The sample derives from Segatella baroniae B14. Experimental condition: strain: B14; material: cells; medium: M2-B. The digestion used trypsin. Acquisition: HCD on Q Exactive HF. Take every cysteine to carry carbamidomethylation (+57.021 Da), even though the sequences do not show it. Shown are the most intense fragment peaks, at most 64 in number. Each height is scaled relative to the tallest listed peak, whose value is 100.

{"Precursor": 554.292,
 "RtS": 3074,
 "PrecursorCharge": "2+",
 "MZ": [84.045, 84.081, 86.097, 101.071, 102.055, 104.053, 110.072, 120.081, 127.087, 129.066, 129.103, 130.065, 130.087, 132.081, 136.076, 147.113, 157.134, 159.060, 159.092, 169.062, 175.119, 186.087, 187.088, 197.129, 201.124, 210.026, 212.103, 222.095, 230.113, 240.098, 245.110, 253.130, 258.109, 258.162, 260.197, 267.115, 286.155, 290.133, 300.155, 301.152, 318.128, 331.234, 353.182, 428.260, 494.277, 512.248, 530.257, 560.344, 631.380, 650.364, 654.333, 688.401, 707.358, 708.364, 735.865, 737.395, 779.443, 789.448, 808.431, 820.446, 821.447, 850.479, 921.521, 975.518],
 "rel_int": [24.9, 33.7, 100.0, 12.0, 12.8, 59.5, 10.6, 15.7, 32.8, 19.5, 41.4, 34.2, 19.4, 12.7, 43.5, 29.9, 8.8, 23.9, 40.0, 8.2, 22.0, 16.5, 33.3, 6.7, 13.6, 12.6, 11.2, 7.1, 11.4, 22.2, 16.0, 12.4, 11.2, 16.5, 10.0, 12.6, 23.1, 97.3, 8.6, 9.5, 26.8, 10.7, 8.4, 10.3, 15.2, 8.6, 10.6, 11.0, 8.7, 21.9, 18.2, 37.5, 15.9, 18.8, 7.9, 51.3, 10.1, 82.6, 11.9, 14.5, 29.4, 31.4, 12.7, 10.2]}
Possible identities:
1. EQLSGVAFTR, probability 0.95
Mods: none
Theoretical neutral mass: 1106.5720 Da
Backbone bonds with an ion: 5 of 9
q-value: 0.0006
Source protein: tRNA N6-adenosine threonylcarbamoyltransferase (tsaD, D8DXX2)
Residues: 75-84
Taxon: Segatella baroniae
What each peak is:
84.045 E-18 immonium
86.097 L/I immonium
101.071 Q immonium
102.055 a1
120.081 F immonium
175.119 y1
230.113 a2
240.098 b2-18
258.109 b2
353.182 b3-18
494.277 y4
650.364 y6
737.395 y7
850.479 y8
Apparently also in the isolation window: MWTGATQALK, charge 2, m/z 553.79; its peaks: y1 147.113, y2 260.197, b2 318.128, y3 331.234, y5 560.344, y6 631.380, y7 688.401, y8 789.448